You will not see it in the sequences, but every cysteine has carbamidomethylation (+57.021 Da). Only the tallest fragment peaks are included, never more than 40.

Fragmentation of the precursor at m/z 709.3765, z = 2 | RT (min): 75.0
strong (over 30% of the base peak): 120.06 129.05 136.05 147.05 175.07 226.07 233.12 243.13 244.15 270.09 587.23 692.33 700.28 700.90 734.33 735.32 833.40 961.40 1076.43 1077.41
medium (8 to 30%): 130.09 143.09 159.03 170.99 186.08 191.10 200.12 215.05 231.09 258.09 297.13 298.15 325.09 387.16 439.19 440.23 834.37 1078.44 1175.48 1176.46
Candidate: QNVDQVFAEIVR (confidence 99%)
Mods: none
Protein match: small monomeric GTPase (A0A913XQX9)
Position in protein: 155-166
Taxon: Exaiptasia diaphana
Order taken from the database: Q1-N2, A8-E9, I10-V11
Interpreted peaks: immonium F (120.06) | y1 (175.07) | a2 (215.05) | b2-NH3 (226.07) | b2 (243.13) | b3-NH3 (325.09) | y3 (387.16) | b4-H2O (439.19) | b4-NH3 (440.23) | y5 (587.23) | parent-H2O^2+ (700.28) | y6 (734.33) | y6 M+1 (735.32) | y7 (833.40) | y7 M+1 (834.37) | y8 (961.40) | y9 (1076.43) | y10 (1175.48)

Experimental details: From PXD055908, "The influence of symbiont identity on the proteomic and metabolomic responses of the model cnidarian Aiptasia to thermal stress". The sample was taken from Exaiptasia diaphana. Sample conditions: material: host tissue fraction (symbionts removed). Peptides were produced with trypsin as the protease. MS/MS on Orbitrap Fusion Lumos, fragmentation by HCD. Fragment tolerance: 0.5 m/z.